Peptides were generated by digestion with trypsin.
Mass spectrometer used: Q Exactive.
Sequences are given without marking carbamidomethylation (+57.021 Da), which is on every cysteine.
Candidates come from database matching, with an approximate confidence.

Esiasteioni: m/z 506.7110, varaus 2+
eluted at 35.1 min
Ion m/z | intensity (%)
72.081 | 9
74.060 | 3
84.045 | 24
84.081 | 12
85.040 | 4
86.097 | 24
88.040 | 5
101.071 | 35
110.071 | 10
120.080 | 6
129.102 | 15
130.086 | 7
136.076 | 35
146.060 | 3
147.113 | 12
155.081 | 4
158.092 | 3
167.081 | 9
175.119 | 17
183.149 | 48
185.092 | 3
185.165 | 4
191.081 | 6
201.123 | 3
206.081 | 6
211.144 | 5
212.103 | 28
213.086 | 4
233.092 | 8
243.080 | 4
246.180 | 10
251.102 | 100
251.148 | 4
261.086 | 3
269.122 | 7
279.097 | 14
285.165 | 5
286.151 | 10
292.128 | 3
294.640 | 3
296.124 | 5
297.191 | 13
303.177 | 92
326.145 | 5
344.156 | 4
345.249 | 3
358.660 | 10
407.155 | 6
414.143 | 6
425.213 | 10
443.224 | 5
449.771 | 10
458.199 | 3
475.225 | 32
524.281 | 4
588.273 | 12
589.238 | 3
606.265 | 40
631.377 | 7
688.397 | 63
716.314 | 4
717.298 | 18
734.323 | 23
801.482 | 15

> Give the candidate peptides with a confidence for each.
DYQMGDQR [secure, 99%]

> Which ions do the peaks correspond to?
84.045: Q-17 immonium, 88.040: a1, 101.071: Q immonium, 136.076: Y immonium, 158.092: y1-17, 175.119: y1, 251.102: a2, 261.086: b2-18, 279.097: b2, 285.165: y2-18, 286.151: y2-17, 292.128: int. YQ, 303.177: y2, 358.660: y6-18^2, 407.155: b3, 458.199: y4-17, 475.225: y4, 589.238: y5-17, 606.265: y5, 716.314: y6-18, 717.298: y6-17, 734.323: y6

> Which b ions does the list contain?
b2 and b3.

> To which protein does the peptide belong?
STOM (MEDL_33491, A0A8S3STR9), residues 5 to 12; number of other genes with the same peptide: 1.

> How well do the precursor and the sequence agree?
The theoretical value, m/z 506.7113, yields a relative error of -0.5 ppm.

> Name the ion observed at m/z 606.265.
The signal at m/z 606.265 is annotated y5: the last 5 residues (MGDQR), charge 1+.